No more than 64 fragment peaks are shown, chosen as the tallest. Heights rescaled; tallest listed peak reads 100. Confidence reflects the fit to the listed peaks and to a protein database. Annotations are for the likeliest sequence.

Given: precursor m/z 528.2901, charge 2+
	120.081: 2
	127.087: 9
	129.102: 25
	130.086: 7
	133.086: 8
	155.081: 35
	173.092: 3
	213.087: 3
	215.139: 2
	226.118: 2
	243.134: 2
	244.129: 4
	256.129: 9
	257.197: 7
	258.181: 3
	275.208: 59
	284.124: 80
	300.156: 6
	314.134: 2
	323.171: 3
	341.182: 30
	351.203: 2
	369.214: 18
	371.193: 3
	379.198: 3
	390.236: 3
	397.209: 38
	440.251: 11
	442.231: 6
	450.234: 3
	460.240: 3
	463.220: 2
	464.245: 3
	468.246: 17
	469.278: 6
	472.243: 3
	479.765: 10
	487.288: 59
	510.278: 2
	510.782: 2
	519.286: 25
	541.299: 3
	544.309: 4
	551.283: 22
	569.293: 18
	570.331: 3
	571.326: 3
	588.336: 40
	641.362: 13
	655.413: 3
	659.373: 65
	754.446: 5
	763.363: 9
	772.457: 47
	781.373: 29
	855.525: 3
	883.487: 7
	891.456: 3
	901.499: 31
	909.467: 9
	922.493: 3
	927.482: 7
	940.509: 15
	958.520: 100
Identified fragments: 127.087: a2, 129.102: y1-H2O, 130.086: y1-NH3, 155.081: b2, 173.092: internal AT, 213.087: internal PD, 215.139: internal EL-CO, 243.134: internal EL, 244.129: internal DK, 256.129: a3, 257.197: y2-H2O, 258.181: y2-NH3, 275.208: y2, 284.124: b3, 300.156: internal GEL, 314.134: internal TPD, 341.182: internal PDK, 369.214: a4, 371.193: internal GELA, 379.198: b4-H2O, 390.236: y3, 397.209: b4, 440.251: a5, 442.231: internal TPDK, 450.234: b5-H2O, 468.246: b5, 469.278: y4-H2O, 479.765: y9++, 487.288: y4, 519.286: p-H2O++, 541.299: a6, 551.283: b6-H2O, 569.293: b6, 570.331: y5-H2O, 588.336: y5, 641.362: y6-H2O, 659.373: y6, 754.446: y7-H2O, 763.363: b8-H2O, 772.457: y7, 781.373: b8, 883.487: y8-H2O, 891.456: b9-H2O, 901.499: y8, 909.467: b9, 940.509: y9-H2O, 958.520: y9
Proposed peptides: {"PGELATPDKK": "99%"}
Modified residues: none
Calculated monoisotopic mass: 1054.5659 Da
Intensity explained: 94%
Backbone bonds with an ion: 9 of 9
Precursor neutral mass: 1054.566 Da
Order taken from the database: none

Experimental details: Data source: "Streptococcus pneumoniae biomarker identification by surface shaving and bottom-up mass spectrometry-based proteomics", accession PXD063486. Species: Streptococcus pneumoniae. Cells grown 18 h on Columbia blood agar, washed in PBS, immobilised in LPI flow cells, surface-shaved with trypsin 20 min, overnight digestion, desalted; nanoLC C18, 90 min gradient, Orbitrap DDA HCD, label-free quantification. Conditions of this sample: strain: CCUG 17113; material: intact cells (surface-shaved peptides); medium: Columbia agar with 5% horse blood; time: 18 h (stationary phase); extract: trypsin surface shaving; method: Orbitrap Fusion Lumos, DDA. Proteins were proteolysed with trypsin.